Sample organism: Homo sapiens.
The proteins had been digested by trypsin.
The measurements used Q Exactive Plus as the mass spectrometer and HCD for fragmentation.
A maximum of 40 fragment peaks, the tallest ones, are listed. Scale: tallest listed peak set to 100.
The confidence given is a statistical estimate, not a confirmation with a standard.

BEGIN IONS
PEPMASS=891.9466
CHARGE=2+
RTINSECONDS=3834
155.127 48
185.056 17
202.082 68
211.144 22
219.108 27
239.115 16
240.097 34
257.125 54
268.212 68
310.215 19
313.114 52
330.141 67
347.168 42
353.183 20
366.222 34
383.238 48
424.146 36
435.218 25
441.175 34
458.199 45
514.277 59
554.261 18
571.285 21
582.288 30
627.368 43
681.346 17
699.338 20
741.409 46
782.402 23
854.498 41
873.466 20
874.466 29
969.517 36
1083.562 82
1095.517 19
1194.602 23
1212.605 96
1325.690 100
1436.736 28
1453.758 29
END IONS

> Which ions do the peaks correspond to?
155.127 is y1 +K(+8), 268.212 is y2 +I, 383.238 is y3 +D, 514.277 is y4 +M, 627.368 is y5 +L, 741.409 is y6 +N, 854.498 is y7 +L, 969.517 is y8 +D, 1083.562 is y9 +N, 1212.605 is y10 +E, 1325.690 is y11 +L, 1453.758 is y12 +Q, 202.082 is b2 +SN, 330.141 is b3 +Q, 458.199 is b4 +Q, 571.285 is b5 +L, 1194.602 is y10-18, 782.402 is y13-18^2+, 185.056 is b2-17, 313.114 is b3-17, 441.175 is b4-17, 554.261 is b5-17, 257.125 is QQ internal

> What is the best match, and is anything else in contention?
SNQQLENDLNLMDIK(+8), probability 99%

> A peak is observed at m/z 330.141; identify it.
The peak at m/z 330.141 comes from b3, that is, the first 3 residues (SNQ), charge 1+.